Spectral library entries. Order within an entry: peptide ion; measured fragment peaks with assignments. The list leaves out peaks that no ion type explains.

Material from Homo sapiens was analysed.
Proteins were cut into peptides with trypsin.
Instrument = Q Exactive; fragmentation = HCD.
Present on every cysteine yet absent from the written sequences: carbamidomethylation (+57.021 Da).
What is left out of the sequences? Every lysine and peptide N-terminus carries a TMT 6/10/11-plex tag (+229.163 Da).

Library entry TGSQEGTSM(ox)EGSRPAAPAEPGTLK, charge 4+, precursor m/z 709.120
155.081   22 internal PG | 169.097   12 internal PA | 230.170   33 tag ion | 256.129   18 internal PGT | 298.140   10 internal PAE | 303.223   6 a1
315.213   6 y4-H2O++ | 331.217   8 b1 | 363.739   25 y5-H2O++ | 372.744   38 y5++ | 376.275   100 y1 | 388.239   9 b2
457.260   7 b3-H2O | 475.270   27 b3 | 489.360   57 y2 | 575.335   9 a4 | 590.407   39 y3 | 603.329   32 b4
629.415   12 y4-H2O | 647.428   74 y4 | 704.375   6 a5 | 726.473   7 y5-H2O | 732.371   23 b5 | 744.482   97 y5
789.392   22 b6 | 855.515   6 y6-H2O | 862.449   7 a7 | 890.444   10 b7
Assignment confidence: 90%

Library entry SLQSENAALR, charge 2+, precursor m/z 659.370
158.092   25 y1-NH3 | 175.119   100 y1 | 230.170   90 tag ion | 271.176   21 y2-NH3 | 288.203   15 y2 | 289.207   25 a1
317.202   55 b1 | 331.124   8 internal SEN | 342.214   7 y3-NH3 | 359.240   6 y3 | 402.291   15 a2 | 430.286   36 b2
530.350   6 a3 | 544.320   35 y5 | 558.345   70 b3 | 627.363   4 b4-H2O | 645.377   28 b4 | 650.860   7 precursor-NH3++
746.423   15 a5 | 760.392   30 y7 | 774.419   43 b5 | 871.437   6 b6-NH3 | 888.459   72 b6 | 931.508   13 a7
959.499   52 b7 | 1001.542   34 y9 | 1013.501   6 b8-NH3 | 1030.536   40 b8
Assignment confidence: 99%

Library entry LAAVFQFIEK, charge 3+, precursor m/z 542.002
120.081   88 imm. F | 219.149   1 internal VF-CO | 230.170   24 tag ion | 244.158   1 y2-H2O++ | 247.144   1 internal VF | 248.139   2 internal FQ-CO
276.134   11 internal FQ | 315.260   5 a1 | 343.255   14 b1 | 359.249   1 y1-NH3 | 376.276   35 y1 | 386.297   3 a2
414.292   27 b2 | 457.334   6 a3 | 485.329   78 b3 | 487.308   9 y2-H2O | 505.319   68 y2 | 556.403   11 a4
584.398   100 b4 | 618.403   30 y3 | 703.470   4 a5 | 731.466   26 b5 | 765.472   18 y4 | 831.530   4 a6
859.525   20 b6 | 876.503   4 y5-NH3 | 893.529   2 y5 | 1006.592   2 b7
Assignment confidence: 99%

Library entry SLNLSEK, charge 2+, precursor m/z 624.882
228.134   2 internal LN | 230.170   100 tag ion | 289.207   13 a1 | 317.202   39 b1 | 376.275   44 y1 | 402.292   13 a2
412.276   2 b2-H2O | 430.286   19 b2 | 505.318   11 y2 | 516.333   7 a3 | 544.329   46 b3 | 592.350   34 y3
615.876   6 precursor-H2O++ | 616.371   11 precursor-NH3++ | 629.416   12 a4 | 657.413   20 b4 | 705.432   12 y4 | 716.447   2 a5
726.435   2 b5-H2O | 744.444   14 b5 | 802.453   6 y5-NH3 | 819.478   18 y5 | 845.494   7 a6 | 873.488   13 b6
932.560   14 y6
Assignment confidence: 99%